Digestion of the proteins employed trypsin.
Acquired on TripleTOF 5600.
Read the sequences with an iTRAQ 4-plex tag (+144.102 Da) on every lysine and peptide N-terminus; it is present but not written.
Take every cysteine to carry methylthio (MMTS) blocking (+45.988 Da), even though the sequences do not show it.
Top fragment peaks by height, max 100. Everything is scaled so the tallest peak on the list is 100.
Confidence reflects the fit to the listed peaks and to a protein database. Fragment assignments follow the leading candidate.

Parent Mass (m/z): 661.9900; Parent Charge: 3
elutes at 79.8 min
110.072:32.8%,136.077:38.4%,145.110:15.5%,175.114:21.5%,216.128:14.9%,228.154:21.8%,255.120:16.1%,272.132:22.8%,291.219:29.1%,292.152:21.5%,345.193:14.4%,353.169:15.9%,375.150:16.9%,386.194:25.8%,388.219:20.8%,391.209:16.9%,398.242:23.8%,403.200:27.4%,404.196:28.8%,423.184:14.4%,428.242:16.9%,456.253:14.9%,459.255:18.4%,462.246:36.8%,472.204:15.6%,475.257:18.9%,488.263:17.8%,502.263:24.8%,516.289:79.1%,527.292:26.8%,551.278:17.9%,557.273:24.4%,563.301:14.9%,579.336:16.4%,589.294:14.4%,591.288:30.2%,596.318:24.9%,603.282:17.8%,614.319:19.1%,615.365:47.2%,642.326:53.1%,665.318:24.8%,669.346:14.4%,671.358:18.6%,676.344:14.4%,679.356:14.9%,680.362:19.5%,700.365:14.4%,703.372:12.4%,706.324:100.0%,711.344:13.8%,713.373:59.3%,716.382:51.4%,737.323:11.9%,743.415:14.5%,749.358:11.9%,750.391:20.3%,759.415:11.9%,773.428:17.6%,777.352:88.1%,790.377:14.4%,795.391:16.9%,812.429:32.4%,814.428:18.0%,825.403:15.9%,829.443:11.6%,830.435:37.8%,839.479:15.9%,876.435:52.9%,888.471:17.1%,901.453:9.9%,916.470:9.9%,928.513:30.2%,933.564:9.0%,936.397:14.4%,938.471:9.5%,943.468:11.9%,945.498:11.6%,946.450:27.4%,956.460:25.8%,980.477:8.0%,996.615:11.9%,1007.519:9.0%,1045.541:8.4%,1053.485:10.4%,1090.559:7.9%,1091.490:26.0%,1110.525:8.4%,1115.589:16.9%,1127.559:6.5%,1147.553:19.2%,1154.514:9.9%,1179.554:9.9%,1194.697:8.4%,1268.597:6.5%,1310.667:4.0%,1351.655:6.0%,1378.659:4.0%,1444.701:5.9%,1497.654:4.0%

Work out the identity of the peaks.
175.114 [y1 +R] | 403.200 [y4 +GGN] | 516.289 [y5 +L] | 615.365 [y6 +V] | 830.435 [y8 +NT] | 391.209 [b2 +M[Oxidation]V] | 462.246 [b3 +A] | 591.288 [b4 +E] | 706.324 [b5 +D] | 777.352 [b6 +A] | 876.435 [b7 +V] | 1154.514 [b9 +YD] | 272.132 [y2-17] | 812.429 [y8-18] | 1091.490 [y10-17] | 527.292 [b4-64] | 749.358 [a6] | 136.077 [Y immonium] | 145.110 [cleaved tag]

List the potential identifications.
- M[Oxidation]VAEDAVYDNTVLGGNR, near certain

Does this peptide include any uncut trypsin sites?
Count: 0.

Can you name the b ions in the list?
b2, b3, b4, b5, b6, b7 and b9.